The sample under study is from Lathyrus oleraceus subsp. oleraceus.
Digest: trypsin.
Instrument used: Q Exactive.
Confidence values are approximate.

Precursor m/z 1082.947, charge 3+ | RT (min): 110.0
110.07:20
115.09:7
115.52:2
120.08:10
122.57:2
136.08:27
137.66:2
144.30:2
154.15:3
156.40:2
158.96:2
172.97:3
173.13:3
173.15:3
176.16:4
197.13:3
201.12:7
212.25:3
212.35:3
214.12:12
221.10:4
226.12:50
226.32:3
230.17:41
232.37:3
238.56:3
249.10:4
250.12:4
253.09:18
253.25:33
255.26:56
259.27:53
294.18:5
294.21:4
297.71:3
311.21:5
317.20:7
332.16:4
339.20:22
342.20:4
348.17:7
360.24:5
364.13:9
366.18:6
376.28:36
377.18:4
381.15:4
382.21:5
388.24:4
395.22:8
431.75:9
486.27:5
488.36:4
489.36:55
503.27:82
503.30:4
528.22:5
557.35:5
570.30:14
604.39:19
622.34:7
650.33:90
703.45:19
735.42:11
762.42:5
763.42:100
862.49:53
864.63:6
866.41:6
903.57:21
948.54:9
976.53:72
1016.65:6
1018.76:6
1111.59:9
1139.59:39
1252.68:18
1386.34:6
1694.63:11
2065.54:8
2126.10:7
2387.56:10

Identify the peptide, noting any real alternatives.
[+229.1629]-SADFIVNYLPQIFQHDLLSIVDLK[+229.1629] 0.99

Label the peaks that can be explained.
b5 763.42 | b4 650.33 | b3 503.27 | b7 976.53 | y2 489.36 | b6 862.49 | int(PQ) 226.12 | intact tag 230.17 | b8 1139.59 | y1 376.28 | immonium Y 136.08 | int(LPQ) 339.20 | y6 903.57 | immonium H 110.07 | y4 703.45 | y3 604.39 | int(HD) 253.09 | b9 1252.68 | int(VN) 214.12 | a5 735.42 | immonium F 120.08 | a7 948.54 | a8 1111.59 | int(LS) 201.12 | b1 317.20 | a4 622.34 | y7 1016.65 | int(HDL) 366.18 | a2 360.24 | int(FQHD) 528.22 | y3-NH3++ 294.18 | int(PQIF) 486.27 | int(DLL) 342.20 | int(QHD) 381.15 | b2 388.24 | int(VNY) 377.18 | int(LS-CO) 173.13

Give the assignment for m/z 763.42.
The m/z 763.42 peak is b5, meaning the first 5 residues (SADFI), charge 1+.